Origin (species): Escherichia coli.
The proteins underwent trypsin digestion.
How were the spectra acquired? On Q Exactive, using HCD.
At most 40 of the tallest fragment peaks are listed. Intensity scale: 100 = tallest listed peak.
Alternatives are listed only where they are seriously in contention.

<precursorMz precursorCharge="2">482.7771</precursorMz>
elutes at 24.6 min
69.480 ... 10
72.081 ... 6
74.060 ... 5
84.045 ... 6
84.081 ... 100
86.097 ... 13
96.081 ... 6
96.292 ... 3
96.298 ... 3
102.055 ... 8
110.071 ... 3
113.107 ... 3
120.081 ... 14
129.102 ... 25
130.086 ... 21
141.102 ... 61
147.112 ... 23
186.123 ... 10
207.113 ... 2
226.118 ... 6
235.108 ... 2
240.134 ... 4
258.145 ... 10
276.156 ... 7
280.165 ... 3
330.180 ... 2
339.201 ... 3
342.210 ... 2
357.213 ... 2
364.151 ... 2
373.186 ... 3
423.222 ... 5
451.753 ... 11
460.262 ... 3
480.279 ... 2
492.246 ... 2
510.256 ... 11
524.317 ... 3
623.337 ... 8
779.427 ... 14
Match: (cam)-KGVISFEK
Assignment confidence: 70%
Other possibilities: another sequence or form (30%)
Identified fragments:
72.081,immonium V
84.045,immonium E-H2O
84.081,immonium K-NH3
86.097,immonium L/I
102.055,immonium E
120.081,immonium F
129.102,y1-H2O
130.086,y1-NH3
147.112,y1
186.123,b1
226.118,b2-NH3
258.145,y2-H2O
276.156,y2
342.210,b3
357.213,int. GVIS
364.151,int. SFE
423.222,y3
492.246,y4-H2O
510.256,y4
524.317,b5-H2O
623.337,y5
779.427,y7